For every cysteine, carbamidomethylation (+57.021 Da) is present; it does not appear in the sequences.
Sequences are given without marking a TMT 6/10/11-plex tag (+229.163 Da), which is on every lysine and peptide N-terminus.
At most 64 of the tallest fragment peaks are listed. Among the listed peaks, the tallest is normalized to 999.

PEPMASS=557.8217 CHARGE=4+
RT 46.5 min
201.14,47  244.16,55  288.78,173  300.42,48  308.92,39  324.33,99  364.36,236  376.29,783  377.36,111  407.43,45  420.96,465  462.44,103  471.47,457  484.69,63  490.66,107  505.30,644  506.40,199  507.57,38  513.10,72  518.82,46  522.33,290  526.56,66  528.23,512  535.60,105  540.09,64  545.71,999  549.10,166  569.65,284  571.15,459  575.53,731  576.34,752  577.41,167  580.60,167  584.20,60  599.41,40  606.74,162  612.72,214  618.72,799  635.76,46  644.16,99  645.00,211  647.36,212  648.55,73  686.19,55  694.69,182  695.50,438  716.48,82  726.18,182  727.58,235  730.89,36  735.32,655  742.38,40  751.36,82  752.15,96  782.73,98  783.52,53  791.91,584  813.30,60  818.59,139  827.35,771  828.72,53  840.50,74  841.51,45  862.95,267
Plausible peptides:
1. LQQQLTQAAQELAAEK (99%)
Modified residues: only the fixed ones
Calculated monoisotopic mass: 2227.2578 Da
Precursor mass error: -0.0 ppm
Intensity explained: 49%
Backbone bonds with an ion: 10 of 15
Protein: Early endosome antigen 1 (EEA1, Q15075)
Residues: 996-1011
Taxon: Homo sapiens
Measured neutral mass: 2227.258 Da
Peak identities:
201.14,47 [?]  244.16,55 [?]  288.78,173 [y_3^2+]  300.42,48 [?]  308.92,39 [?]  324.33,99 [y_4^2+]  364.36,236 [b_4^2+]  376.29,783 [y_1]  377.36,111 [y_1 M+1]  407.43,45 [?]  420.96,465 [?]  462.44,103 [?]  471.47,457 [b_6^2+ or b_2]  484.69,63 [?]  490.66,107 [?]  505.30,644 [y_2]  506.40,199 [y_2 M+1]  507.57,38 [?]  513.10,72 [?]  518.82,46 [?]  522.33,290 [?]  526.56,66 [?]  528.23,512 [?]  535.60,105 [?]  540.09,64 [?]  545.71,999 [?]  549.10,166 [?]  569.65,284 [?]  571.15,459 [b_8^2+]  575.53,731 [?]  576.34,752 [y_3]  577.41,167 [y_3 M+1]  580.60,167 [y_9^2+]  584.20,60 [?]  599.41,40 [b_3]  606.74,162 [?]  612.72,214 [?]  618.72,799 [?]  635.76,46 [?]  644.16,99 [?]  645.00,211 [?]  647.36,212 [y_4]  648.55,73 [y_4 M+1]  686.19,55 [?]  694.69,182 [?]  695.50,438 [?]  716.48,82 [?]  726.18,182 [?]  727.58,235 [b_4]  730.89,36 [?]  735.32,655 [b_11^2+]  742.38,40 [?]  751.36,82 [y_12^2+]  752.15,96 [?]  782.73,98 [?]  783.52,53 [?]  791.91,584 [b_12^2+]  813.30,60 [?]  818.59,139 [?]  827.35,771 [b_13^2+]  828.72,53 [?]  840.50,74 [b_5]  841.51,45 [b_5 M+1]  862.95,267 [b_14^2+]

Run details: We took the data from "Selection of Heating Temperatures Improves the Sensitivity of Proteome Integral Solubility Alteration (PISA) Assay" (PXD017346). The specimen is from Homo sapiens. Sample conditions: material: cell line lysate. Proteolytic enzyme: trypsin. Instrument = Orbitrap Fusion; fragmentation = CID. Fragment masses are of low resolution, good to about 0.5 m/z.